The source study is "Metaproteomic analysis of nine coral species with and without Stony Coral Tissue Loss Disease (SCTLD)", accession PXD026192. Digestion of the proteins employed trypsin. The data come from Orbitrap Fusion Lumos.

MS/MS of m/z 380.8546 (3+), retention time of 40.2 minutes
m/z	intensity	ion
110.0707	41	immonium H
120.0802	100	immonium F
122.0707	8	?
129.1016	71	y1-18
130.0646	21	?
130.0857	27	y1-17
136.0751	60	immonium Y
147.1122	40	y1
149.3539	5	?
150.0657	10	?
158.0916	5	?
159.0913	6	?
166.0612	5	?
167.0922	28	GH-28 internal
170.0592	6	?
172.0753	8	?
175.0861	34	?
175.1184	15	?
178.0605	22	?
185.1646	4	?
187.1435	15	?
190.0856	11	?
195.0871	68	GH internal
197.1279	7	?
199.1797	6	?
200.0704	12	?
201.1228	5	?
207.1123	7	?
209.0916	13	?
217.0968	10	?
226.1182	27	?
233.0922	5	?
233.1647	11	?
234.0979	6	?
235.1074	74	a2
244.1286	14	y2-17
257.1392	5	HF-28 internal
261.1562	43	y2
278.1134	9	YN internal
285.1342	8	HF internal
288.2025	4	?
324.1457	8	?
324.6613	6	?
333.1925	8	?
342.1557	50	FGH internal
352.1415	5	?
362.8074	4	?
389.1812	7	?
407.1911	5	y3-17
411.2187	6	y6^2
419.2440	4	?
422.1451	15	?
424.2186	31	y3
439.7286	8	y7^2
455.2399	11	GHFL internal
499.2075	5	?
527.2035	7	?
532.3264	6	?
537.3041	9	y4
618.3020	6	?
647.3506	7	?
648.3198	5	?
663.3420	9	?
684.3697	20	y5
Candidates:
#1 DFGHFLYNK (prob. 0.99)
Modifications: none
Molecular formula: C55H73N13O14
Mass error: +1.7 ppm
Matched intensity: 65%
Cleavages seen: 7 of 8
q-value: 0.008
Observed mass: 1139.542 Da
Order taken from the database: D1-F2